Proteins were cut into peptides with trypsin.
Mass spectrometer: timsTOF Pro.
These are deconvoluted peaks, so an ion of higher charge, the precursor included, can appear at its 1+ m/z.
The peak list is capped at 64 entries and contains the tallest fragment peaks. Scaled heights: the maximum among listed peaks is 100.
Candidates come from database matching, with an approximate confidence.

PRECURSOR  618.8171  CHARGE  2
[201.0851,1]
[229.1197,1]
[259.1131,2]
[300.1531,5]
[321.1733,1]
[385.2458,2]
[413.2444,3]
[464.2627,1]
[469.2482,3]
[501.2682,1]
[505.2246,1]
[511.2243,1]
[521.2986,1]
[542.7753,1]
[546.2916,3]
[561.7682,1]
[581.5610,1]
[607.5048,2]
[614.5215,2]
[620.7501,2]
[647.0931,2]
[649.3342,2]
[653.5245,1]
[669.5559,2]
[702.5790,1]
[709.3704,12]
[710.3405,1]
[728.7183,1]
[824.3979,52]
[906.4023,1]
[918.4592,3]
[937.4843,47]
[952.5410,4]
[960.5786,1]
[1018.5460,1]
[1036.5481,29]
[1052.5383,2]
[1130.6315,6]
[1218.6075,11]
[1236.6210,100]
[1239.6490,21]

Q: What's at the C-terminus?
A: Lysine (K).

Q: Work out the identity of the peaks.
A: 321.1733 (y3 +SSK), 521.2986 (y4 +K(lac)), 709.3704 (y6 +ST), 824.3979 (y7 +D), 937.4843 (y8 +L), 469.2482 (y8^2), 1036.5481 (y9 +V), 201.0851 (b2 +AE), 300.1531 (b3 +V), 413.2444 (b4 +L), 1018.5460 (y9-18), 385.2458 (a4), 1236.6210 (prec), 229.1197 (internal EV)

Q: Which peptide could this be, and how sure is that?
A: AEVLDSTK(lac)SSK (85%); AEVLDSTKSSK(lac) (5%)
Localization is not certain.